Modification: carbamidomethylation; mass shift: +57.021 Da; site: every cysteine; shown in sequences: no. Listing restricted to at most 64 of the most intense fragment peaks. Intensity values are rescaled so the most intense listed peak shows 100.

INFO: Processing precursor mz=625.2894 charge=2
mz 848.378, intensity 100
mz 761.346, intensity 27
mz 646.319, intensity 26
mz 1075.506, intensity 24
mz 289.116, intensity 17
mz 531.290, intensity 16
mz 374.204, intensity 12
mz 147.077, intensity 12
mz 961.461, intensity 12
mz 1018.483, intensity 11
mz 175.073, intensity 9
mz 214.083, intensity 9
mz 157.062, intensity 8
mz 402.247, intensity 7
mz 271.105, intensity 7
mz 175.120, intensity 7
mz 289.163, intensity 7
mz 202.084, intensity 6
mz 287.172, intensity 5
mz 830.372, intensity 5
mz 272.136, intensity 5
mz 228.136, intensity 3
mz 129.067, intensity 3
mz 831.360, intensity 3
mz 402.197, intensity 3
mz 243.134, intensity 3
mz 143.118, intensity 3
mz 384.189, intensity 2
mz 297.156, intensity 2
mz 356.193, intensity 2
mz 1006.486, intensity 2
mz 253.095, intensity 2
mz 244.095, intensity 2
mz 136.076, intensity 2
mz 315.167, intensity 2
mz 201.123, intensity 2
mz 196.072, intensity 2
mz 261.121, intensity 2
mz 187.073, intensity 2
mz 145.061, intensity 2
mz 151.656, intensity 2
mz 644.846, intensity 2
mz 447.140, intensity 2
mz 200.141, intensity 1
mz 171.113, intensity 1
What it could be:
  SSGGLSDDEINR [0.99]
Calculated monoisotopic mass: 1248.5582 Da
Error: +4.8 ppm
Intensity explained: 93%
Bonds covered: 10 of 11
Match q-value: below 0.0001
Stretches of unproven order: none
Labelled peaks: 175.120 is y1, 289.163 is y2, 402.247 is y3, 531.290 is y4, 646.319 is y5, 761.346 is y6, 848.378 is y7, 961.461 is y8, 1018.483 is y9, 1075.506 is y10, 175.073 is b2, 289.116 is b4, 402.197 is b5, 272.136 is y2-NH3, 830.372 is y7-H2O, 831.360 is y7-NH3, 157.062 is b2-H2O, 214.083 is b3-H2O, 271.105 is b4-H2O, 384.189 is b5-H2O, 147.077 is a2, 261.121 is a4, 374.204 is a5, 143.118 is GL-CO internal, 145.061 is SG internal, 171.113 is GL internal, 200.141 is IN-CO internal, 201.123 is LS internal, 202.084 is SGG internal, 228.136 is IN internal, 243.134 is EI internal, 315.167 is SGGL internal, 447.140 is SDDE internal

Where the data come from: Organism: Arabidopsis thaliana. Conditions of this sample: strain: Col-0; genotype: wild type; material: seedlings (cotyledons); treatment: none (no lincomycin); time: 6 days after sowing; extract: soluble protein fraction. The digesting enzyme was trypsin. Instrument = Q Exactive.